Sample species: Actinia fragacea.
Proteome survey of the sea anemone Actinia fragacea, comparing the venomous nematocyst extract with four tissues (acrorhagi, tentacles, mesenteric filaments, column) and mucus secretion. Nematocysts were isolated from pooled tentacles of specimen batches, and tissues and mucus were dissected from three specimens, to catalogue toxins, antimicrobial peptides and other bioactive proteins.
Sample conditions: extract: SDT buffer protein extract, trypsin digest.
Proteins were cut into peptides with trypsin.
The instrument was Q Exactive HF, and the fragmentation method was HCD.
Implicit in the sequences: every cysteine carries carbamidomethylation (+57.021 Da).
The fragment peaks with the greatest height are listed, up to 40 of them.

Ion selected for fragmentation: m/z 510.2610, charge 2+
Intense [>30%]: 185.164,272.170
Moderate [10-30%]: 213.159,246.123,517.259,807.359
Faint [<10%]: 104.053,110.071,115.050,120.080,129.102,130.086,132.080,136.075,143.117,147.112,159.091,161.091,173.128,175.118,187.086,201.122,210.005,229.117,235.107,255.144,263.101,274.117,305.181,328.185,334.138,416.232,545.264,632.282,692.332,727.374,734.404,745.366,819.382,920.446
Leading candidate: VIDFASDPR, probability 0.99
Chemical formula: C45H70N12O15
Calculated mass: 1018.5084 Da
Explained intensity: 68%
Cleavages seen: 6 of 8
Source protein: Fasciclin-2-like isoform X1 (LOC116302270, A0A6P8ILU3)
Location: 162-170
Observed mass: 1018.507 Da
Termini: one end was not made by the enzyme
Residues the ladder does not order: A5-D7
Marked peaks: imm F 120.08 | y1 175.12 | a2 185.16 | internal ID-CO 201.12 | b2 213.16 | internal ID 229.12 | internal DF-CO 235.11 | y2-NH3 255.14 | internal DF 263.10 | y2 272.17 | b3 328.19 | internal DFA 334.14 | y5 545.26 | y6 692.33 | y7 807.36 | y8 920.45